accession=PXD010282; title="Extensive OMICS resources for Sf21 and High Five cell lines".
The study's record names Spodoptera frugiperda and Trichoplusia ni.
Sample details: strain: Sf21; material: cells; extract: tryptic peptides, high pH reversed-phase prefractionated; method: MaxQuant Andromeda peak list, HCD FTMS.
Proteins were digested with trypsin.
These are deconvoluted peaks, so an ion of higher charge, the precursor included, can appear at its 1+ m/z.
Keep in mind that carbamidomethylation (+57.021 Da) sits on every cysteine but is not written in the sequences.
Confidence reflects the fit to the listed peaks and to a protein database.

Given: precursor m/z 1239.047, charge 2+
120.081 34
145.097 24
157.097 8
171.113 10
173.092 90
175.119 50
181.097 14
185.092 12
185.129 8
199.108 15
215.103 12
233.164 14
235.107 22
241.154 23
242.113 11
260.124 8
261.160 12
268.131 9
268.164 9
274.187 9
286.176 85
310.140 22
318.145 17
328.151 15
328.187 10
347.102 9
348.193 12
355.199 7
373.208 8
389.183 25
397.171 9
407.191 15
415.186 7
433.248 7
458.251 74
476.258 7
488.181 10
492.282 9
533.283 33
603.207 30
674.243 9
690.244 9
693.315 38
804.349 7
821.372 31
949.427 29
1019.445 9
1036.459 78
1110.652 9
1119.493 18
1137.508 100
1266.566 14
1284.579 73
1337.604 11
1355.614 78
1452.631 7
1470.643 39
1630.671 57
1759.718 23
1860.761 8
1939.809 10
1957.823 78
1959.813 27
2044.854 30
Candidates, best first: {"TAIFSPTECDAFTSQQCGW(ox)VR": "90%"}
PTMs: oxidation on W19
Formula: C106H157N29O36S2
Theoretical neutral mass: 2476.0787 Da
Backbone bonds with an ion: 19 of 20
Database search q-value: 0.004
Stretches of unproven order: T1-A2
Interpreted peaks:
120.08 imm(F)
145.10 a2+
157.10 internal-SP-CO
171.11 internal-PT-CO
173.09 b2+
175.12 y1+
181.10 internal-PT-H2O
185.09 internal-SP
185.13 internal-AI
199.11 internal-PT
233.16 internal-IF-CO
235.11 internal-FS
261.16 internal-IF
268.16 b3-H2O+
274.19 y2+
286.18 b3+
310.14 internal-PTE-H2O
328.15 internal-PTE
347.10 internal-CDA
348.19 internal-IFS
407.19 internal-AFTS
433.25 b4+
458.25 y3-H2O+
476.26 y3+
488.18 internal-PTEC
533.28 y4+
603.21 internal-PTECD
674.24 internal-PTECDA
693.32 y5+
804.35 y6-NH3+
821.37 y6+
949.43 y7+
1019.45 y8-NH3+
1036.46 y8+
1119.49 y9-H2O+
1137.51 y9+
1266.57 y10-H2O+
1284.58 y10+
1337.60 y11-H2O+
1355.61 y11+
1452.63 y12-H2O+
1470.64 y12+
1630.67 y13+
1759.72 y14+
1860.76 y15+
1939.81 y16-H2O+
1957.82 y16+
2044.85 y17+